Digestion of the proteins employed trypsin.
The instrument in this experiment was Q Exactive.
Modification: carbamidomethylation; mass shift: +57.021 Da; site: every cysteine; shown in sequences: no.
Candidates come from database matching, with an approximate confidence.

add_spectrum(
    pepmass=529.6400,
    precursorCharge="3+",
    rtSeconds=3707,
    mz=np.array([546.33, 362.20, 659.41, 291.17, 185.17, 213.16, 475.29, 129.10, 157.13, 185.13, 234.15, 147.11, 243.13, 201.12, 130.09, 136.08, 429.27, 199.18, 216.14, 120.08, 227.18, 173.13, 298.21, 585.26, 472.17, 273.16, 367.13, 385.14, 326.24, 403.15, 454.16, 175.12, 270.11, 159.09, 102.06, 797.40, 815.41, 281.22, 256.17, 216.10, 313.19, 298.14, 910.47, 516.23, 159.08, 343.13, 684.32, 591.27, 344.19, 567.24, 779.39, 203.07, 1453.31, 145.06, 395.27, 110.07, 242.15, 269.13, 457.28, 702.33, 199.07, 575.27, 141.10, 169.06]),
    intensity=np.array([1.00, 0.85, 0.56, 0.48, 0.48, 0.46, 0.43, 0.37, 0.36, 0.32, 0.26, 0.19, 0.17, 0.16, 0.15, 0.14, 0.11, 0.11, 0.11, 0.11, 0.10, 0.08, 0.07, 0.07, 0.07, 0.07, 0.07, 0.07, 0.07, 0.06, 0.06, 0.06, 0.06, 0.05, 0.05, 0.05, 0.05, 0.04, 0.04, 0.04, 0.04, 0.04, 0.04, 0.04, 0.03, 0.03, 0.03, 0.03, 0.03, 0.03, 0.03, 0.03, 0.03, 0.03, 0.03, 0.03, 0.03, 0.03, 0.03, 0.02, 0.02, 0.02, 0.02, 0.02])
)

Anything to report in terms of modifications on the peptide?
No, there is none to report.

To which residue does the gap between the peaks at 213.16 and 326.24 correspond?
The match is leucine or isoleucine (L/I): gap 113.08, residue mass 113.08.

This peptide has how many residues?
The peptide is 16 residues long.

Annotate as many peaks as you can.
  147.11 y1 +K
  234.15 y2 +S
  291.17 y3 +G
  362.20 y4 +A
  475.29 y5 +I
  546.33 y6 +A
  659.41 y7 +I
  213.16 b2 +VL
  326.24 b3 +I
  129.10 y1-H2O
  130.09 y1-NH3
  216.14 y2-H2O
  273.16 y3-H2O
  344.19 y4-H2O
  457.28 y5-H2O
  185.17 a2
  145.06 internal GS
  157.13 internal IA-CO
  159.08 internal GT
  173.13 internal SL-CO
  185.13 internal IA
  199.18 internal LI-CO
  201.12 internal SL
  203.07 internal DS
  216.10 internal AGS
  227.18 internal LI
  242.15 internal IAG
  243.13 internal IE
  256.17 internal AIA
  298.21 internal LIA
  313.19 internal AIAG
  403.15 internal EGTD
  102.06 imm(E)

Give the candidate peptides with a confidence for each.
1) VLIEGTDSLIAIAGSK (confidence 0.99)

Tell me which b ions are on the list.
b2 and b3.

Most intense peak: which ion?
The identity of the m/z 546.33 peak is y6: the last 6 residues (AIAGSK), charge 1+.

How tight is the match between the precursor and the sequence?
Referenced to the computed m/z of 529.6382, the error is +3.5 ppm.

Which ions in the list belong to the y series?
y1, y2, y3, y4, y5, y6 and y7.